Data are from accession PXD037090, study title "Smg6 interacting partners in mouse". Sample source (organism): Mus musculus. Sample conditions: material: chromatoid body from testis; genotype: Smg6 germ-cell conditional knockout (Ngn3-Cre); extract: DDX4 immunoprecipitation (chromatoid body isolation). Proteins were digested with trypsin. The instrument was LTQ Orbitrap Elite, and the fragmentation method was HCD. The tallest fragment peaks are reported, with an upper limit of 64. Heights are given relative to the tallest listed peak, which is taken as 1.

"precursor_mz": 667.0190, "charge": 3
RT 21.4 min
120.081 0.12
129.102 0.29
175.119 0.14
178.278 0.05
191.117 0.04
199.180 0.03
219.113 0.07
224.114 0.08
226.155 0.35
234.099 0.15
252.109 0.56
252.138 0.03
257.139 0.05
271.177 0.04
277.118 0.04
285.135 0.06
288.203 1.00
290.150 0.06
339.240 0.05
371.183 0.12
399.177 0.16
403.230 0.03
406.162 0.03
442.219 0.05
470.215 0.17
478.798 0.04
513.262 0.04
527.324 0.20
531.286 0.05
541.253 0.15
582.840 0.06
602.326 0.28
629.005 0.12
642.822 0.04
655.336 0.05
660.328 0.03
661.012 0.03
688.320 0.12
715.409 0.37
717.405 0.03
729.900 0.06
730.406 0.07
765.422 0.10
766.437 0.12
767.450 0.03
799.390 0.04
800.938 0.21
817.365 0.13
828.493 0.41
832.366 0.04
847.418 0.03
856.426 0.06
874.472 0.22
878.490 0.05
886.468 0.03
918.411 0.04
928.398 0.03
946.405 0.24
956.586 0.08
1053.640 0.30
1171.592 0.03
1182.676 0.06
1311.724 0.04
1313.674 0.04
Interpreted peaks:
- y1 +R, 175.119
- y2 +I, 288.203
- y3 +D, 403.230
- y4 +Q, 531.286
- y5 +A, 602.326
- y6 +L, 715.409
- y7 +L, 828.493
- y8 +K, 956.586
- y8^2+, 478.798
- y9 +P, 1053.640
- y9^2+, 527.324
- y10 +E, 1182.676
- y11 +E, 1311.724
- y12^2+ +F, 729.900
- y13^2+ +A, 765.422
- y14^2+ +A, 800.938
- y15^2+ +F, 874.472
- y16^3+ +H, 629.005
- b3 +GGH, 252.109
- b4 +F, 399.177
- b5 +A, 470.215
- b6 +A, 541.253
- b7 +F, 688.320
- b8 +E, 817.365
- b9 +E, 946.405
- b12^2+ +PKL, 642.822
- b16^2+, 856.426
- y2-NH3, 271.177
- y4-H2O^2+, 257.139
- y10-H2O^2+, 582.840
- b3-H2O, 234.099
- b9-H2O, 928.398
- b16-H2O^2+, 847.418
- a3, 224.114
- a4, 371.183
- a5, 442.219
- a7, 660.328
- a9, 918.411
- precursor-H2O^3+, 661.012
- internal-FA-CO, 191.117
- internal-FA, 219.113
- internal-PK, 226.155
- internal-FE, 277.118
- internal-HF, 285.135
- internal-FAA, 290.150
- internal-PKL, 339.240
- internal-FEE, 406.162
- imm(F), 120.081
- y12^2+ M+1, 730.406
Peptide call: GGHFAAFEEPKLLAQDIR
Match confidence: almost certain, 99%
Runners-up: n/a
Theoretical neutral mass: 1998.0323 Da
Precursor error: +1.4 ppm
Intensity explained: 89%
Bonds covered: 16 of 17
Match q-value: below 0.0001
Order not shown by the fragments: none